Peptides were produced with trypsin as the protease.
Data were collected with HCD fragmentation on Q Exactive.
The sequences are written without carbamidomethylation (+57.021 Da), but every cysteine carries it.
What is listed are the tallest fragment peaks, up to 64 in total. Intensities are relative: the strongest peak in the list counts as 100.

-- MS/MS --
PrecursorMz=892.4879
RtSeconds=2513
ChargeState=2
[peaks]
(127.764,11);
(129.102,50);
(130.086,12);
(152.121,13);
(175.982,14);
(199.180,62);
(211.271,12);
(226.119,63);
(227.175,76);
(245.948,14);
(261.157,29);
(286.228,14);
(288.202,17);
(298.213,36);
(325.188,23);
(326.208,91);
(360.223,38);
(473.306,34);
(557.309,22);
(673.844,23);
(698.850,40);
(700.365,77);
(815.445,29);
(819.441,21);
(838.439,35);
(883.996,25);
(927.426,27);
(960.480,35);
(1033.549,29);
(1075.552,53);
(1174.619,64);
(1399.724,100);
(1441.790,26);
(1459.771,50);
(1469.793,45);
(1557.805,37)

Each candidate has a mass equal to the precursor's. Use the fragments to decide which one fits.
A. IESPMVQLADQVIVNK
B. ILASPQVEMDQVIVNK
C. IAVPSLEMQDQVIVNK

B
Count the b and y ions that match: 3 for A, 10 for B and 3 for C.

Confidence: very high, 99%
Assignments:
ion	m/z
y2 +NK	261.157
y3 +V	360.223
y4 +I	473.306
y9	1075.552
y10 +V	1174.619
y12 +PQ	1399.724
y12^2	700.365
y14 +AS	1557.805
b2 +IL	227.175
b3 +A	298.213
y1-H2O	129.102
y1-NH3	130.086
a2	199.180
internal PQ	226.119
internal PQV	325.188